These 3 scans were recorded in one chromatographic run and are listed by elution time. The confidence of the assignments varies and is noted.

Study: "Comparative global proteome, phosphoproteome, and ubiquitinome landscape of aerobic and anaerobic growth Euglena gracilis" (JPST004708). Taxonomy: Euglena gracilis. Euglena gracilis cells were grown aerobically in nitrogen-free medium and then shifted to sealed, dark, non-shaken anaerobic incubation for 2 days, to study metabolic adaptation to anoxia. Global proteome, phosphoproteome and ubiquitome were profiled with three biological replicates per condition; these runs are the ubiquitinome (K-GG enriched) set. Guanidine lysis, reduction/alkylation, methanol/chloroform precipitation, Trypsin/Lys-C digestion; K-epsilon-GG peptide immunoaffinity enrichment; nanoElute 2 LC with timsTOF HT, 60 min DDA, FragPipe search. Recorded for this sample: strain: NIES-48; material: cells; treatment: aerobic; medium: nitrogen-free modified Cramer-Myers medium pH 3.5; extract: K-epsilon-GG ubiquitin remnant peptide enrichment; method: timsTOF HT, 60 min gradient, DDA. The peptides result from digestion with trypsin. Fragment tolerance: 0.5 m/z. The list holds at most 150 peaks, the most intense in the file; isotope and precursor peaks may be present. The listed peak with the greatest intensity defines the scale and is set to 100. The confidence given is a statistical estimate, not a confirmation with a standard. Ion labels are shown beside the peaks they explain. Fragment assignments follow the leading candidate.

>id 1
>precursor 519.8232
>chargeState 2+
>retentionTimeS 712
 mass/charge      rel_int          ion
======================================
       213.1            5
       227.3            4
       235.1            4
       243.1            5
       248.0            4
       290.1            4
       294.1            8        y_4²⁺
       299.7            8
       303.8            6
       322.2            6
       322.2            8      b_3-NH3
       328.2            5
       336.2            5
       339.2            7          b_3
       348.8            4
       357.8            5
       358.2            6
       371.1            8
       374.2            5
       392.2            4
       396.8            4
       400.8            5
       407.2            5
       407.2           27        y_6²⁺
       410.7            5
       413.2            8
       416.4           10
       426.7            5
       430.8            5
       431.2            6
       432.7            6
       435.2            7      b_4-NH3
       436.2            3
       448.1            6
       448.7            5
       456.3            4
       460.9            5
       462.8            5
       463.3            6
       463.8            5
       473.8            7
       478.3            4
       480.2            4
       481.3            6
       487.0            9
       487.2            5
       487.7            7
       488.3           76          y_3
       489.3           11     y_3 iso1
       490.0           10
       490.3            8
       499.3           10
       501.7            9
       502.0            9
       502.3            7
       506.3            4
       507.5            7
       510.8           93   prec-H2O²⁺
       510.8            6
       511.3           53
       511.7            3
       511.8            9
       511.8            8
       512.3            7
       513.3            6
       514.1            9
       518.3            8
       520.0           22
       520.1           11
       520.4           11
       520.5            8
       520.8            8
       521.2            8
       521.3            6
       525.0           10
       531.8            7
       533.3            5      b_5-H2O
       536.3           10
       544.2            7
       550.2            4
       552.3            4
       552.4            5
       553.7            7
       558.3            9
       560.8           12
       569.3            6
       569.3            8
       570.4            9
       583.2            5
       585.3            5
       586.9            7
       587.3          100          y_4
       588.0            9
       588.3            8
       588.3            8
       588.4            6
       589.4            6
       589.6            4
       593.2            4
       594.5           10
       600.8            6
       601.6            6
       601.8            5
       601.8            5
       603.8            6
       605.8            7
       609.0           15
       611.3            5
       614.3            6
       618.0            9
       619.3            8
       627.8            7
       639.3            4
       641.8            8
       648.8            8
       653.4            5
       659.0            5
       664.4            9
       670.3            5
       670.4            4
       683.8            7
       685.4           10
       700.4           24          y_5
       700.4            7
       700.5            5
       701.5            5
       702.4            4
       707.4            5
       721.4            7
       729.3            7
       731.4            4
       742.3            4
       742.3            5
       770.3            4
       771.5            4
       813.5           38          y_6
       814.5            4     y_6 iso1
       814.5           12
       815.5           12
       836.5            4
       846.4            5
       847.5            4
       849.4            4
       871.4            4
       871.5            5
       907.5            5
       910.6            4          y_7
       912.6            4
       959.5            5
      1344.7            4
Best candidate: QPLIVK(gg)AR (highly likely, 95%)
Elemental formula: C46H83N15O12
Bonds covered: 5 of 7

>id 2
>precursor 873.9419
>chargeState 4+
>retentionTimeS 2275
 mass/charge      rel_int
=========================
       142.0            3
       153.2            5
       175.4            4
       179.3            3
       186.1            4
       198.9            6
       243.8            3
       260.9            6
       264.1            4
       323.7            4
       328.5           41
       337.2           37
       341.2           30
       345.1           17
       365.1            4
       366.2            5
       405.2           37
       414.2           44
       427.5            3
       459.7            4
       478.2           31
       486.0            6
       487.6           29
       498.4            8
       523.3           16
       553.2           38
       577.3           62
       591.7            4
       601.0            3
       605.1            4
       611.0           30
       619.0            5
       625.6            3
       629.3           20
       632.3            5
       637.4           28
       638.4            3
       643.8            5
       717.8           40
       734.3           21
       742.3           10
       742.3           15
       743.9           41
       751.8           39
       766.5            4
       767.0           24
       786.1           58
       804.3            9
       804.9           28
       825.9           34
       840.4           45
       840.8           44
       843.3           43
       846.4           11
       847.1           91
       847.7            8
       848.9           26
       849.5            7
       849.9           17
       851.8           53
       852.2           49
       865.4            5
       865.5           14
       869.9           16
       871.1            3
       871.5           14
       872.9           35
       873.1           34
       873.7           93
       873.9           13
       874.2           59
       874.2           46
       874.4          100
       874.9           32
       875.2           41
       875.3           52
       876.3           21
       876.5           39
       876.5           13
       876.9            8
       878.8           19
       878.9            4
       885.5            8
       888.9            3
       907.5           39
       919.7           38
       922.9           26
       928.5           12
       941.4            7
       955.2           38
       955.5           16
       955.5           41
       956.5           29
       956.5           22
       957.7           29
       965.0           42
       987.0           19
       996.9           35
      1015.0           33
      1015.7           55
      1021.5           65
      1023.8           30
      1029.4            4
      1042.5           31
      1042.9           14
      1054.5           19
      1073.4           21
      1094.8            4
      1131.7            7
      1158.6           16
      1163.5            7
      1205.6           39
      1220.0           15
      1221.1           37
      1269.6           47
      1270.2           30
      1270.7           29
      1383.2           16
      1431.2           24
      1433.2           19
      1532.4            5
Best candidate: no confident match

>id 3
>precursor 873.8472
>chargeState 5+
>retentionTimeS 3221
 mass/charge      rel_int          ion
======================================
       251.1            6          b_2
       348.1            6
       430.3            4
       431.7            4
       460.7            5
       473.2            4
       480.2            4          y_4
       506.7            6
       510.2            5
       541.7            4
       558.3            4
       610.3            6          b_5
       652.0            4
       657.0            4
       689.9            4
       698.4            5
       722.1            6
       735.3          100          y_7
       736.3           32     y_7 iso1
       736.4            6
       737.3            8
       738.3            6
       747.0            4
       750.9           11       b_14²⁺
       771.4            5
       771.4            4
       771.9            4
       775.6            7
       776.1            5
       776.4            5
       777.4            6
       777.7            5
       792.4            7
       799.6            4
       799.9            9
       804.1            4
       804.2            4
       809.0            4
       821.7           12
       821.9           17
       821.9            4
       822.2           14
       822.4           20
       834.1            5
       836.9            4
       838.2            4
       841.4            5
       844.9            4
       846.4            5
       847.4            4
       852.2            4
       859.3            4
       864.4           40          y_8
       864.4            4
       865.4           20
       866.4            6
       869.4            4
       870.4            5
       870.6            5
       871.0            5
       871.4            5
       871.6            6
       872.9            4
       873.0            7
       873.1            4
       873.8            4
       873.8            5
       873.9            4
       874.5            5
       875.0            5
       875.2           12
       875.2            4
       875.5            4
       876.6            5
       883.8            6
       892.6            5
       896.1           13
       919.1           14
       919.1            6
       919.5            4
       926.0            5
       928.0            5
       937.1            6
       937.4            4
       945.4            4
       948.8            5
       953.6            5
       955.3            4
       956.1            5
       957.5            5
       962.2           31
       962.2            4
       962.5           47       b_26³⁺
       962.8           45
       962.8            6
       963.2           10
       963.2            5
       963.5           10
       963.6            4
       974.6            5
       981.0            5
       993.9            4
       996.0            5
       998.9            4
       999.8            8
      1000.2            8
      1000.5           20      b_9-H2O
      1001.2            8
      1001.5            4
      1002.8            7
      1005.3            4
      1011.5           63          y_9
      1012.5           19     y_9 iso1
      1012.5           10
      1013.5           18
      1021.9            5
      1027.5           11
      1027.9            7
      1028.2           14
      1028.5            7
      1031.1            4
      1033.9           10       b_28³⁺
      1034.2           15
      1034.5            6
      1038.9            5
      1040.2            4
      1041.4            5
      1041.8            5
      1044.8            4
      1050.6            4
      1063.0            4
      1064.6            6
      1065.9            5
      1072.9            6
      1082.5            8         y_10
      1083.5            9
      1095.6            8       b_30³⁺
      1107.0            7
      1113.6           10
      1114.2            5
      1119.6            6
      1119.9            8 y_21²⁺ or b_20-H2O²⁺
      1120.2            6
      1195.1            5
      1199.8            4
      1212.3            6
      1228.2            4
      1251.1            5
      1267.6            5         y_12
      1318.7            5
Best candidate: IHFVLSSYAPIISAEKAYHEQLSVAEITNAAFEPASMMAK (highly likely, 90%)
Elemental formula: C198H306N48O59S2
Bonds covered: 10 of 39